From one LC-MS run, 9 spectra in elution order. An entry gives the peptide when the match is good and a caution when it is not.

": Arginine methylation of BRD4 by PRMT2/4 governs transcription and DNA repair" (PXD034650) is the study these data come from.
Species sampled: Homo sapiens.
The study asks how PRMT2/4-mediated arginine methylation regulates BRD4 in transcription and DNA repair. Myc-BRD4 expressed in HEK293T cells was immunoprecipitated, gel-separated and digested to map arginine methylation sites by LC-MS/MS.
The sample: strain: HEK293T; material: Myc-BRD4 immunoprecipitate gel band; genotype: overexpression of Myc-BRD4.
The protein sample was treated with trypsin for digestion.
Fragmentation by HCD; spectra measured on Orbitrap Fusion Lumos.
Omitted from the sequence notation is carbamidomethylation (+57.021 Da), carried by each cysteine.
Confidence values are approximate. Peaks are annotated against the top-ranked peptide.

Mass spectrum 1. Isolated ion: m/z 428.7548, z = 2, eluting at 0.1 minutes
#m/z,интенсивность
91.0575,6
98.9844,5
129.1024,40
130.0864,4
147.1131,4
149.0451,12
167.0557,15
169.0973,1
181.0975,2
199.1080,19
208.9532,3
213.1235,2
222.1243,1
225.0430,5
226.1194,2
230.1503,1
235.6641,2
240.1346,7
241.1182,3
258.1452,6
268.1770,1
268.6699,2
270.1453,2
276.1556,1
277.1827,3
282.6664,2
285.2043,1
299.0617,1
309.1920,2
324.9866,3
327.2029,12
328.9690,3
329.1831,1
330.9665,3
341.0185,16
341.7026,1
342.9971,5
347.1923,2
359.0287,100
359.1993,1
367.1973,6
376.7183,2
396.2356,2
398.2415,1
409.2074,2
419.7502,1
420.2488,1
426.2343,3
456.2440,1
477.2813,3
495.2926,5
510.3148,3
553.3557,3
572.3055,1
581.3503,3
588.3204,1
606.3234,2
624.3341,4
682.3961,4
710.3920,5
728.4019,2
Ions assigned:
147.1131,y(1) +K
276.1556,y(2) +E
347.1923,y(3) +A
572.3055,y(5) +PQ
285.2043,b(2) +RK
510.3148,b(4) +PQ
581.3503,b(5) +A
710.3920,b(6) +E
129.1024,y(1)-H2O
130.0864,y(1)-NH3
258.1452,y(2)-H2O
329.1831,y(3)-H2O
682.3961,y(6)-H2O
341.7026,y(6)-H2O++
268.1770,b(2)-NH3
282.6664,b(5)-NH3++
553.3557,a(5)
419.7502,precursor-H2O++
Assignment: RKPQAEK
Reliability: strong
PTMs: none | Precursor error: +2.8 ppm | Bond coverage: 4 of 6 | Measured neutral mass: 855.495 Da

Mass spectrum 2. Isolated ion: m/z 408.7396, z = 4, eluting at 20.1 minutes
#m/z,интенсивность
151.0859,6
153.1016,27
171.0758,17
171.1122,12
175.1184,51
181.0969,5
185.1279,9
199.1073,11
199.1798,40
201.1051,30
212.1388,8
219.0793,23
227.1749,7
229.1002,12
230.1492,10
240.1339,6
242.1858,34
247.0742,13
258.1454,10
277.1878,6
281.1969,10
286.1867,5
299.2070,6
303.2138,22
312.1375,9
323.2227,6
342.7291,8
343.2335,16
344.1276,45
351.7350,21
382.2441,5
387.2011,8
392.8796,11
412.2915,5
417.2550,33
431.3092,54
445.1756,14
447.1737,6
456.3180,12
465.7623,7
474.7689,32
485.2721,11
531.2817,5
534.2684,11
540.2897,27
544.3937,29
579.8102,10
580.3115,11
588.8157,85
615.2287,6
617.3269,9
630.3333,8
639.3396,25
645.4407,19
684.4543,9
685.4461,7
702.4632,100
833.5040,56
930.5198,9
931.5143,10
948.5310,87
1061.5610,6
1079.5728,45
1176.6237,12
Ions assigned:
175.1184,y(1) +R
303.2138,y(2) +K
431.3092,y(3) +K
544.3937,y(4) +I
645.4407,y(5) +T
323.2227,y(5)++
702.4632,y(6) +G
351.7350,y(6)++
833.5040,y(7) +M
417.2550,y(7)++
948.5310,y(8) +D
474.7689,y(8)++
1079.5728,y(9) +M
540.2897,y(9)++
1176.6237,y(10) +P
588.8157,y(10)++
392.8796,y(10)+++
639.3396,y(11)++ +T
227.1749,b(2) +II
456.3180,b(4) +KT
277.1878,b(5)++ +P
286.1867,y(2)-NH3
684.4543,y(6)-H2O
342.7291,y(6)-H2O++
930.5198,y(8)-H2O
465.7623,y(8)-H2O++
1061.5610,y(9)-H2O
531.2817,y(9)-H2O++
579.8102,y(10)-H2O++
630.3333,y(11)-H2O++
199.1798,a(2)
171.1122,internal-TP-CO
181.0969,internal-TP-H2O
199.1073,internal-TP
201.1051,internal-PM-CO
212.1388,internal-KT-H2O
219.0793,internal-MD-CO
229.1002,internal-PM
230.1492,internal-KT
242.1858,internal-IK
247.0742,internal-MD
343.2335,internal-IKT
344.1276,internal-PMD
445.1756,internal-TPMD
580.3115,y(10)-H2O++ isotope
Assignment: IIKTPMDMGTIKKR
Reliability: very strong
PTMs: none | Precursor error: +1.9 ppm | Bond coverage: 12 of 13 | Measured neutral mass: 1630.929 Da

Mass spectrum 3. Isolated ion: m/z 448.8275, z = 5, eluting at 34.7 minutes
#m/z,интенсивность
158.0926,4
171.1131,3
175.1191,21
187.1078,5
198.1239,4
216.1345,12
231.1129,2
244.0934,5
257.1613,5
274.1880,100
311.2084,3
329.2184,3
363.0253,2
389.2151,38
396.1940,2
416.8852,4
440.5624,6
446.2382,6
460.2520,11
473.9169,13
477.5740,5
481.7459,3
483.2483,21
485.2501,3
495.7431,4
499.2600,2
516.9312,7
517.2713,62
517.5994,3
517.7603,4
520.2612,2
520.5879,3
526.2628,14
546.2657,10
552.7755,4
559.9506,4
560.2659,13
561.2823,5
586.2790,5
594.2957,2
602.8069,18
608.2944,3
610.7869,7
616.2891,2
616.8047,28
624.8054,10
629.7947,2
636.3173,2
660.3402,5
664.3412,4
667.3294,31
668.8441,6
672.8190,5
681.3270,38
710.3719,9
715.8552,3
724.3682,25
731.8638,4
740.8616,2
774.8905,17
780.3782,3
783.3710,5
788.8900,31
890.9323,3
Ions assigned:
175.1191,y(1) +R
274.1880,y(2) +V
389.2151,y(3) +D
460.2520,y(4) +A
517.2713,y(5) +G
664.3412,y(6) +F
216.1345,b(2) +SK
329.2184,b(3) +L
416.8852,b(10)+++
660.3402,b(11)++ +A
440.5624,b(11)+++
724.3682,b(12)++ +Q
483.2483,b(12)+++
788.8900,b(13)++ +E
526.2628,b(13)+++
890.9323,b(15)++ +FG
594.2957,b(15)+++
158.0926,y(1)-NH3
257.1613,y(2)-NH3
499.2600,y(5)-H2O
198.1239,b(2)-H2O
311.2084,b(3)-H2O
715.8552,b(12)-NH3++
780.3782,b(13)-NH3++
244.0934,internal-GAD
Assignment: SKLEAREYRDAQEFGADVR
Reliability: very strong
PTMs: none | Precursor error: +1.3 ppm | Bond coverage: 11 of 18 | Measured neutral mass: 2239.101 Da

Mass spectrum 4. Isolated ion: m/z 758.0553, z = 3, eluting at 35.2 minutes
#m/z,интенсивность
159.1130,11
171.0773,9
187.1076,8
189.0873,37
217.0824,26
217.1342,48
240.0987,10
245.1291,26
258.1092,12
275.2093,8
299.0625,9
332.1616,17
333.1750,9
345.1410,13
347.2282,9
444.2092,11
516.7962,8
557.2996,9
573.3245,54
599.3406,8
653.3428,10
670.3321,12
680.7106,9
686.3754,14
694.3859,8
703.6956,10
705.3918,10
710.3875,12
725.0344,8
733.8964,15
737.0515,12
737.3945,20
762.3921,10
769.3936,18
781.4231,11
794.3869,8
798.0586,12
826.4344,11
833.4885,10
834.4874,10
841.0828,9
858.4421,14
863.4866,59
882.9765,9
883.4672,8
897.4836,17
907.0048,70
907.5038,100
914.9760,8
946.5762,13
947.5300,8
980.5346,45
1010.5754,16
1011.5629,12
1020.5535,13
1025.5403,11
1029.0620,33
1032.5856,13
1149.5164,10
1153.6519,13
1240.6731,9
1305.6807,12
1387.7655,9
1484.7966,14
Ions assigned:
275.2093,y(2) +KK
769.3936,y(6)
897.4836,y(7) +K
1010.5754,y(8) +L
794.3869,y(13)++
858.4421,y(14)++ +K
914.9760,y(15)++ +L
725.0344,y(18)+++ +SEQ
187.1076,b(2) +VS
444.2092,b(4) +EQ
557.2996,b(5) +L
1149.5164,b(10)
705.3918,y(6)-CH4SO
833.4885,y(7)-CH4SO
946.5762,y(8)-CH4SO
762.3921,y(13)-CH4SO++
826.4344,y(14)-CH4SO++
882.9765,y(15)-CH4SO++
159.1130,a(2)
834.4874,y(7)-CH4SO isotope
Assignment: VSEQLKCCSGILKEM(+15.99)FAKK
Reliability: strong
PTMs: oxidation on M15 | Precursor error: +0.7 ppm | Bond coverage: 10 of 18 | Measured neutral mass: 2271.144 Da

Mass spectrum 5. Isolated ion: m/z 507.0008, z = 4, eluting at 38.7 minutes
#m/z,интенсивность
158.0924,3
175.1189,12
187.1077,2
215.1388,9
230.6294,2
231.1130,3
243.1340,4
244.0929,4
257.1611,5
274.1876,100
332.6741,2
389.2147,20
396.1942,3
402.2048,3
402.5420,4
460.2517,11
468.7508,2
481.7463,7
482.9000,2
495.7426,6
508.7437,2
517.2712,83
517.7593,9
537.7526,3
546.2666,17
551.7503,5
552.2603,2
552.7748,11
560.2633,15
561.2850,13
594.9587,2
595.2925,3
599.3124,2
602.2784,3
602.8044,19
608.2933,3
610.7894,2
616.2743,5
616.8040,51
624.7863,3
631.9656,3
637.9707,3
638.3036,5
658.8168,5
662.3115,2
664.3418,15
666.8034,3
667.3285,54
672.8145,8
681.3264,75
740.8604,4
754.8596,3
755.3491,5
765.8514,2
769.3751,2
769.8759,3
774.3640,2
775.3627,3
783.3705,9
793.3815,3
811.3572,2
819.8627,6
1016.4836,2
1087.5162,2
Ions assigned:
175.1189,y(1) +R
274.1876,y(2) +V
389.2147,y(3) +D
460.2517,y(4) +A
230.6294,y(4)++
517.2712,y(5) +G
664.3418,y(6) +F
332.6741,y(6)++
793.3815,y(7) +E
594.9587,y(15)+++
637.9707,y(16)+++ +E
243.1340,b(2) +LE
599.3124,b(5) +ARE
552.7748,b(9)++
616.8040,b(10)++ +Q
681.3264,b(11)++ +E
754.8596,b(12)++ +F
783.3705,b(13)++ +G
546.2666,b(14)+++ +A
158.0924,y(1)-NH3
257.1611,y(2)-NH3
1016.4836,b(8)-NH3
508.7437,b(8)-NH3++
1087.5162,b(9)-NH3
608.2933,b(10)-NH3++
672.8145,b(11)-NH3++
774.3640,b(13)-H2O++
215.1388,a(2)
244.0929,internal-GAD
595.2925,y(15)+++ isotope
638.3036,y(16)+++ isotope
Assignment: LEAREYRDAQEFGADVR
Reliability: very strong
PTMs: none | Precursor error: +1.4 ppm | Bond coverage: 11 of 16 | Measured neutral mass: 2023.974 Da

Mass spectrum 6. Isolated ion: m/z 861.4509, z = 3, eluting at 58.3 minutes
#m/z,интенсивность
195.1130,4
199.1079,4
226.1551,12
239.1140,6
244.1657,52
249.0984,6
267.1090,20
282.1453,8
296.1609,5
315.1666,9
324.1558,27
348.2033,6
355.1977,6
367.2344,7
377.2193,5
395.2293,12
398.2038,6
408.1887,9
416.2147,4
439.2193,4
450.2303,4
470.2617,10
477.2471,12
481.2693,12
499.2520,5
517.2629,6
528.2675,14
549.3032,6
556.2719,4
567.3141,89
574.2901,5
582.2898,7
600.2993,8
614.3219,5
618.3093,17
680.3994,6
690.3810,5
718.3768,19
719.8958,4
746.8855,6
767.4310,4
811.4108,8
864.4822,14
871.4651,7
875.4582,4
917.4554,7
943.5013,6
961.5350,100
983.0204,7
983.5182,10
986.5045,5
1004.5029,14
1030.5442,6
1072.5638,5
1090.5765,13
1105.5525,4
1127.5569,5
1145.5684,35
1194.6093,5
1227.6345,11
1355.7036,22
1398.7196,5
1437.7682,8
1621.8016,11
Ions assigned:
244.1657,y(2) +PK
470.2617,y(4) +PE
567.3141,y(5) +P
680.3994,y(6) +L
767.4310,y(7) +S
864.4822,y(8) +P
961.5350,y(9) +P
481.2693,y(9)++
1090.5765,y(10) +E
1227.6345,y(11) +H
614.3219,y(11)++
1437.7682,y(13) +PI
983.0204,y(18)++
315.1666,b(3) +KAD
416.2147,b(4) +T
517.2629,b(5) +T
618.3093,b(6) +T
917.4554,b(9) +PTT
1030.5442,b(10) +I
1145.5684,b(11) +D
1355.7036,b(13) +PI
746.8855,b(14)++ +H
1621.8016,b(15) +E
811.4108,b(15)++
226.1551,y(2)-H2O
355.1977,y(3)-H2O
549.3032,y(5)-H2O
1072.5638,y(10)-H2O
875.4582,y(16)-NH3++
398.2038,b(4)-H2O
499.2520,b(5)-H2O
600.2993,b(6)-H2O
450.2303,b(9)-H2O++
1127.5569,b(11)-H2O
195.1130,internal-PP
199.1079,internal-TP
239.1140,internal-HE-CO
249.0984,internal-HE-H2O
267.1090,internal-HE
282.1453,internal-PPS
324.1558,internal-EPP
348.2033,internal-PIH
395.2293,internal-PPSL
477.2471,internal-PIHE
528.2675,internal-PTTID
983.5182,y(18)++ isotope
Assignment: KADTTTPTTIDPIHEPPSLPPEPK
Reliability: very strong
PTMs: none | Precursor error: +1.3 ppm | Bond coverage: 16 of 23 | Measured neutral mass: 2581.331 Da

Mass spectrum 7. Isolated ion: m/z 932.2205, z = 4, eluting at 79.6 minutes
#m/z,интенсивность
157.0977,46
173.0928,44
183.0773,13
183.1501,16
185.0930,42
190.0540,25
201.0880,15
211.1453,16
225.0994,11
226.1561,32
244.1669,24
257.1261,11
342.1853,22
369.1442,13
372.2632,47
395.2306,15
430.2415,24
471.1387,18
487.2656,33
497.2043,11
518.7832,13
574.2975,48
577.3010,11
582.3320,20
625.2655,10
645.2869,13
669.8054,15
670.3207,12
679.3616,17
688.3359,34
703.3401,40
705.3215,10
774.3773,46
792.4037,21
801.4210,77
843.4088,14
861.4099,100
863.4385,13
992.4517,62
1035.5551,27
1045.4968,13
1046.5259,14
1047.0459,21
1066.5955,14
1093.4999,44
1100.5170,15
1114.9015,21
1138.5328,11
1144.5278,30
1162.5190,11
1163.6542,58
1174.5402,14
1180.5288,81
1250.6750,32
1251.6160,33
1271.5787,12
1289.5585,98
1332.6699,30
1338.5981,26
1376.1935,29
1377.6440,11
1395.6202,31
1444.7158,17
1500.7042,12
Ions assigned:
372.2632,y(3) +PKK
1066.5955,y(9)
1163.6542,y(10) +P
582.3320,y(10)++
1250.6750,y(11) +S
201.0880,b(2) +EA
1174.5402,b(21)++
183.0773,b(2)-H2O
577.3010,b(6)-H2O
1045.4968,b(10)-H2O
173.0928,a(2)
Assignment: EAPSPLMIHSPQMSQFQSLTHQSPPQQNVQPKK
Reliability: weak
Measured neutral mass: 3724.853 Da

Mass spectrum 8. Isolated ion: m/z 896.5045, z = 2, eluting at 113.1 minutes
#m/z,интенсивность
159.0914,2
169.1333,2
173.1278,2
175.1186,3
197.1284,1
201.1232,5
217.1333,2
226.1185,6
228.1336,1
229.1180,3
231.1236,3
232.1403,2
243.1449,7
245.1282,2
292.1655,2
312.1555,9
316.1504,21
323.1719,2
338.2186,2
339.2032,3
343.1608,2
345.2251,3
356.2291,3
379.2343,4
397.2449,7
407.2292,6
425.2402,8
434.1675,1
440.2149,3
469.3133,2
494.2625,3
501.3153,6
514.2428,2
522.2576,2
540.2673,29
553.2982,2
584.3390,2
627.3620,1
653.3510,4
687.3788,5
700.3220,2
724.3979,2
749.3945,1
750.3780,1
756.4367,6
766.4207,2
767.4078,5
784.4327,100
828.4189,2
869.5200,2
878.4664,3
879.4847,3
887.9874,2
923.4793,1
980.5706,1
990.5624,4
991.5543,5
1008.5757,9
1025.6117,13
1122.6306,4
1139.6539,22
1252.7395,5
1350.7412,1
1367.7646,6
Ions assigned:
175.1186,y(1) +R
232.1403,y(2) +G
345.2251,y(3) +L
756.4367,y(7)
869.5200,y(8) +L
1025.6117,y(9) +R
1139.6539,y(10) +N
1252.7395,y(11) +I
1367.7646,y(12) +D
312.1555,b(3) +(-17.03)-QLS
425.2402,b(4) +L
540.2673,b(5) +D
653.3510,b(6) +I
724.3979,b(13)++
1122.6306,y(10)-NH3
1350.7412,y(12)-NH3
407.2292,b(4)-H2O
522.2576,b(5)-H2O
197.1284,a(2)
397.2449,a(4)
887.9874,precursor-NH3++
316.1504,internal-SLD
343.1608,internal-DIN
Assignment: (-17.03)-QLSLDINRLPGEKLGR
Reliability: very strong
PTMs: cyclisation to pyroglutamate on the N-terminus | Precursor error: -3.3 ppm | Bond coverage: 10 of 15 | Measured neutral mass: 1790.994 Da

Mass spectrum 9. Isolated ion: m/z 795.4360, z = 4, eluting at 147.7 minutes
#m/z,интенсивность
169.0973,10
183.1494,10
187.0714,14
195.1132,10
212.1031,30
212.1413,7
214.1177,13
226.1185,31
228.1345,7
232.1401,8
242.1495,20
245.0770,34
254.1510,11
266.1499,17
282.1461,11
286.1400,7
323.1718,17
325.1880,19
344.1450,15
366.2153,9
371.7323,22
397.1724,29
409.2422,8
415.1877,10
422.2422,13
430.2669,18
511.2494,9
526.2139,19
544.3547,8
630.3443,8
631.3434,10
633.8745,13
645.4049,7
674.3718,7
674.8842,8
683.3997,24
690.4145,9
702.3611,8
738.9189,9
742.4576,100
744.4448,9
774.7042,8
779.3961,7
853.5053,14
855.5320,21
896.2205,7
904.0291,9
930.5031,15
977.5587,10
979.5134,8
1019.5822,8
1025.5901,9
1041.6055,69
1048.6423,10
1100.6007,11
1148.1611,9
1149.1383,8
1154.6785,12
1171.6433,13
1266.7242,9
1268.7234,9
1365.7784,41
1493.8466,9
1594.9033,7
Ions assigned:
232.1401,y(2) +GR
544.3547,y(5) +ALK
645.4049,y(6) +T
742.4576,y(7) +P
371.7323,y(7)++
855.5320,y(8) +L
1041.6055,y(10) +GE
1154.6785,y(11) +I
1268.7234,y(12) +N
1365.7784,y(13) +P
683.3997,y(13)++
1493.8466,y(14) +Q
1148.1611,y(21)++
187.0714,b(2) +EG
415.1877,b(4) +LD
674.8842,y(13)-NH3++
738.9189,y(14)-NH3++
1025.5901,y(19)-H2O++
282.1461,b(3)-H2O
397.1724,b(4)-H2O
526.2139,b(5)-H2O
979.5134,b(10)-H2O
212.1031,internal-PN
226.1185,internal-QP
228.1345,internal-IN
242.1495,internal-IQ
245.0770,internal-DE
286.1400,internal-GLD
325.1880,internal-PNI
344.1450,internal-DEV
511.2494,internal-PNIGE
Assignment: EGLDEVAGIINDAKFIQPNIGELPTALKGR
Reliability: strong
PTMs: none | Precursor error: +3.6 ppm | Bond coverage: 13 of 29 | Measured neutral mass: 3177.715 Da